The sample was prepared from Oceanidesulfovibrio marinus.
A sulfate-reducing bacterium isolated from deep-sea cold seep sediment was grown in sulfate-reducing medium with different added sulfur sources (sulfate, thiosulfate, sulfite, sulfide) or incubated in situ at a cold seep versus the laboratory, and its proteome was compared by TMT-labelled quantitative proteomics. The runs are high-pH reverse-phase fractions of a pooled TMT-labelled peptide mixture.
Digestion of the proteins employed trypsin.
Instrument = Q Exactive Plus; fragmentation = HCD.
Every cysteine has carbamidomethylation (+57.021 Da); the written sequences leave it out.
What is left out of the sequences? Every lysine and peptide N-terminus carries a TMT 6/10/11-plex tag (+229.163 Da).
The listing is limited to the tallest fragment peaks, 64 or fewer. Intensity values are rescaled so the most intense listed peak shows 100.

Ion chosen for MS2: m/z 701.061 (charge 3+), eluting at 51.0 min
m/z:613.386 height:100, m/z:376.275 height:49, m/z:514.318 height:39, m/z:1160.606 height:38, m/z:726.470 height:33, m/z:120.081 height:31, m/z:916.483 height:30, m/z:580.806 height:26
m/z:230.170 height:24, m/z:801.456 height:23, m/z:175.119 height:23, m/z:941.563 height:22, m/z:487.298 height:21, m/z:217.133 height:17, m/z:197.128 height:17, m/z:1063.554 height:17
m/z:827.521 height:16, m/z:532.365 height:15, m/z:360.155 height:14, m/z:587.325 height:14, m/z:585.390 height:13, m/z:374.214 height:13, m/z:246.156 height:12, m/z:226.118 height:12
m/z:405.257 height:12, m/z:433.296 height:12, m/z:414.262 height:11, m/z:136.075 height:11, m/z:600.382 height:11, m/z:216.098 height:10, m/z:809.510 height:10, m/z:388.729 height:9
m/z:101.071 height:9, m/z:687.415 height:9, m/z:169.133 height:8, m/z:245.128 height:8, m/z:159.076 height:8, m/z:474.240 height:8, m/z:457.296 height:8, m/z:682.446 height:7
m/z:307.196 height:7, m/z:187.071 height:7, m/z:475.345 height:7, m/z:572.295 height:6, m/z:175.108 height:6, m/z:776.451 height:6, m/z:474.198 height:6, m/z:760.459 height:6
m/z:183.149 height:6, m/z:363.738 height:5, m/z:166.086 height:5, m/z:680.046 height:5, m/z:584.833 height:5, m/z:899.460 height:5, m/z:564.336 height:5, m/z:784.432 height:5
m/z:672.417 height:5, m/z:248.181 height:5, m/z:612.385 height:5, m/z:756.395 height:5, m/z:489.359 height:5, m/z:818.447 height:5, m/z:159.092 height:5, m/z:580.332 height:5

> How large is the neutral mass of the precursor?
Evaluating 3 × (m/z − 1.00728) gives 2100.161 Da.

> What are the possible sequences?
1) AGVGVITNPFDNSILQAR (high)

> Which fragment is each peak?
| m/z | ion |
|---|---|
| 101.071 | imm Q |
| 120.081 | imm F |
| 175.119 | y1 |
| 216.098 | int(TN) |
| 217.133 | int(PF-CO) |
| 230.170 | whole tag |
| 245.128 | int(PF) |
| 246.156 | y2 |
| 360.155 | int(PFD) |
| 374.214 | y3 |
| 457.296 | b3 |
| 474.198 | int(NPFD) |
| 487.298 | y4 |
| 514.318 | b4 |
| 572.295 | y10-NH3++ |
| 580.806 | y10++ |
| 585.390 | a5 |
| 600.382 | y5 |
| 613.386 | b5 |
| 687.415 | y6 |
| 726.470 | b6 |
| 784.432 | y7-NH3 |
| 801.456 | y7 |
| 809.510 | b7-H2O |
| 827.521 | b7 |
| 899.460 | y8-NH3 |
| 916.483 | y8 |
| 941.563 | b8 |
| 1063.554 | y9 |
| 1160.606 | y10 |

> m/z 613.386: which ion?
At m/z 613.386: b5, corresponding to the first 5 residues (AGVGV), charge 1+.

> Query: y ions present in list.
y1, y2, y3, y4, y5, y6, y7, y8, y9 and y10.

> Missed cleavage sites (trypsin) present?
Missed sites: 0.